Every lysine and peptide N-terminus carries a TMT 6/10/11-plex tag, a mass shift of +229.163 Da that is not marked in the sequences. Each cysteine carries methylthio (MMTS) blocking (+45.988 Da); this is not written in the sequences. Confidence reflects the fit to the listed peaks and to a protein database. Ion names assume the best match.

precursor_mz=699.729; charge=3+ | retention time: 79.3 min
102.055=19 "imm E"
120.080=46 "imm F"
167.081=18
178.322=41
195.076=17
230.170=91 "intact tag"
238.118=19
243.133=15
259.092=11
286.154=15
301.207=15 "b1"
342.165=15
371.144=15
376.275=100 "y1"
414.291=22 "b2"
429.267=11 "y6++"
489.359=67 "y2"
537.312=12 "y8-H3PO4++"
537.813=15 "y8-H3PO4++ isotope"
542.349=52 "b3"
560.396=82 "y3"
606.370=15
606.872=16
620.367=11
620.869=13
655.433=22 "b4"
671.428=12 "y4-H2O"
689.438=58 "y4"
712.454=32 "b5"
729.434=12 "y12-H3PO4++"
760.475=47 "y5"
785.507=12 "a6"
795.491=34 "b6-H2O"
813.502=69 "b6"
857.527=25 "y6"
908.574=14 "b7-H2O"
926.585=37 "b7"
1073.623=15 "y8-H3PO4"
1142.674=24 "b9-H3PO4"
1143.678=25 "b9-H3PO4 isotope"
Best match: ALQLGTLFS(ph)PAEALK
Confidence: 0.99
Mods: phosphorylation on S9 | Chemical formula: C88[13C]8H160N19[15N]2O28P | Calculated monoisotopic mass: 2096.1688 Da | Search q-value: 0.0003 | Protein: Enoyl-CoA delta isomerase 1, mitochondrial (Eci1, P42125) | Residues: 192-206 | Protein's organism: Mus musculus | Neutral mass: 2096.165 Da | Order not shown by the fragments: F8-S9

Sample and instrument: The biological material was derived from Mus musculus. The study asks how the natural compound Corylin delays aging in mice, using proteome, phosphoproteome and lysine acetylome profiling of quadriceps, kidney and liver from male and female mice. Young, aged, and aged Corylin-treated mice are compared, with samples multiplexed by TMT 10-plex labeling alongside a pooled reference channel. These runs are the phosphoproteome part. Experimental condition: strain: C57BL/6J; material: quadriceps muscle; extract: TiO2 phosphopeptide enrichment (acetyl-lysine flow-through); sex: female; mixed groups: young, aged, aged + Corylin, pooled reference. The proteins had been digested by trypsin. Run on Orbitrap Fusion Lumos.